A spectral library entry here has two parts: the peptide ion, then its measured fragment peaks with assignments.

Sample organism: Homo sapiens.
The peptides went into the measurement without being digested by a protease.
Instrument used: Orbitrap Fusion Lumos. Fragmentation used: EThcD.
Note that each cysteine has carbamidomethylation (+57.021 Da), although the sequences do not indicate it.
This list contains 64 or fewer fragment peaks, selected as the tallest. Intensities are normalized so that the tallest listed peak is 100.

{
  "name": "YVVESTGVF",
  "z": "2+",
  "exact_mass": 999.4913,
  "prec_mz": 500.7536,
  "moz": [114.092, 120.081, 123.081, 125.097, 133.087, 136.077, 137.096, 148.181, 148.195, 148.207, 165.091, 166.087, 178.124, 178.275, 180.102, 182.082, 183.115, 201.088, 201.124, 227.176, 229.119, 235.144, 237.127, 263.141, 272.126, 273.126, 282.146, 317.187, 362.209, 379.233, 438.179, 454.180, 456.210, 458.201, 459.213, 464.217, 465.270, 474.221, 482.147, 482.225, 483.215, 483.269, 490.241, 491.252, 508.279, 510.257, 557.278, 639.305, 661.320, 718.348, 720.332, 736.354, 738.370, 753.381, 799.395, 817.405, 818.418, 819.404, 835.418, 852.451, 865.477, 866.463, 887.463, 925.466],
  "i": [13, 41, 15, 12, 18, 33, 19, 14, 32, 15, 12, 44, 13, 36, 13, 12, 14, 32, 19, 12, 27, 35, 12, 49, 12, 13, 12, 14, 29, 45, 14, 12, 22, 23, 15, 14, 15, 12, 13, 31, 30, 42, 13, 44, 42, 31, 33, 18, 14, 16, 13, 22, 16, 19, 27, 38, 17, 58, 100, 48, 17, 13, 12, 11],
  "ion": ["", "imm(F)", "", "", "", "imm(Y)", "", "", "", "", "", "y1", "", "", "", "", "", "", "VE-CO internal", "", "VE internal", "a2", "", "b2", "", "", "", "", "b3", "c3", "", "", "", "", "", "", "", "", "", "", "", "", "", "b4", "c4", "y5", "", "y6", "b6-H2O", "b7-H2O", "", "b7", "y7", "c7", "", "b8-H2O", "", "", "b8", "c8", "", "", "", ""]
}
Est. probability: 99%